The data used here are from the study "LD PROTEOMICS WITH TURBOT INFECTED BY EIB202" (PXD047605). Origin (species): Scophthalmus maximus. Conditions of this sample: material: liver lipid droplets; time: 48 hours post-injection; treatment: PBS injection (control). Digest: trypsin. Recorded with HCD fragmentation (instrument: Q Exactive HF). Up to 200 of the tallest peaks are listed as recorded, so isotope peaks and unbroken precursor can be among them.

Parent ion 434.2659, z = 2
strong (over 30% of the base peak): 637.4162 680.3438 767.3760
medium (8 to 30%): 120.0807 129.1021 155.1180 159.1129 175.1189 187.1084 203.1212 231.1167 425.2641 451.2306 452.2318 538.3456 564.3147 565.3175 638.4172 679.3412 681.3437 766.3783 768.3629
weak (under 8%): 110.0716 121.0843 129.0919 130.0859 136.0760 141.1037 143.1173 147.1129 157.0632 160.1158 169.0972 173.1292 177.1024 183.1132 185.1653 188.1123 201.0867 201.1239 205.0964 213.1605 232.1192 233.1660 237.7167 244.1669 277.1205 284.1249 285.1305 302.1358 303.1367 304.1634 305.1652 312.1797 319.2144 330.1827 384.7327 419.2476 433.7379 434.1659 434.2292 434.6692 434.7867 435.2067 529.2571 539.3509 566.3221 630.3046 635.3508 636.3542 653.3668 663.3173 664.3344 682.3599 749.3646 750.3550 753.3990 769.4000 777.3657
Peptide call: VMVLLHR
How sure: 99%
Runners-up: nothing close
PTMs: none | Molecular formula: C39H70N12O8S | Precursor mass error: +1.4 ppm | Bonds covered: 6 of 6 | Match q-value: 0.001 | Residues whose order the peaks leave open: none
Identified fragments: 110.0716 -> immonium H | 175.1189 -> y1 | 203.1212 -> a2 | 231.1167 -> b2 | 232.1192 -> b2 M+1 | 312.1797 -> y2 | 319.2144 -> y5++ | 330.1827 -> b3 | 384.7327 -> y6++ | 425.2641 -> y3 | 538.3456 -> y4 | 539.3509 -> y4 M+1 | 637.4162 -> y5 | 638.4172 -> y5 M+1